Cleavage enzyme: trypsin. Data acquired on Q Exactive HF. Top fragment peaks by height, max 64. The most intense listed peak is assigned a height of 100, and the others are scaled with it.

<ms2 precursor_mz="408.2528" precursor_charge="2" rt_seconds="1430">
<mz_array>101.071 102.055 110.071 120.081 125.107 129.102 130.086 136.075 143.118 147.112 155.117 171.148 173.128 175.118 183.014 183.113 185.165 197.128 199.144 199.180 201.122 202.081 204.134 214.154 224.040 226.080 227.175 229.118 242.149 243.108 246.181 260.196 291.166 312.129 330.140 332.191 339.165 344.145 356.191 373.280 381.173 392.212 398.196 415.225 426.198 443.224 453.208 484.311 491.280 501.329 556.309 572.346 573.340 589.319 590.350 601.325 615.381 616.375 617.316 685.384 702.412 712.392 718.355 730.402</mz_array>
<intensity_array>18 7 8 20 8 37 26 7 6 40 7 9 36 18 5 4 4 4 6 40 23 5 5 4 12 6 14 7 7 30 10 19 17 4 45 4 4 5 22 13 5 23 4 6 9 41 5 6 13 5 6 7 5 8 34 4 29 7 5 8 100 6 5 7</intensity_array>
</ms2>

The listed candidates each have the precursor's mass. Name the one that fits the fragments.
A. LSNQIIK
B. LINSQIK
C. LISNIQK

Candidate A. Series b and y, matched ions: 8 for A, 6 for B and 4 for C.

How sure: good
Marked peaks: 147.112 (y1), 260.196 (y2), 373.280 (y3), 615.381 (y5), 702.412 (y6), 201.122 (b2), 443.224 (b4), 556.309 (b5), 129.102 (y1-H2O), 130.086 (y1-NH3), 484.311 (y4-NH3), 685.384 (y6-NH3), 183.113 (b2-H2O), 426.198 (b4-NH3), 173.128 (a2), 312.129 (internal SNQ-H2O), 330.140 (internal SNQ), 356.191 (internal NQI), 101.071 (immonium Q)
Probable co-eluting peptide: IIVVTSGK/2 at m/z 408.76, with 204.134 (y2), 227.175 (b2), 291.166 (y3), 392.212 (y4), 491.280 (y5), 590.350 (y6)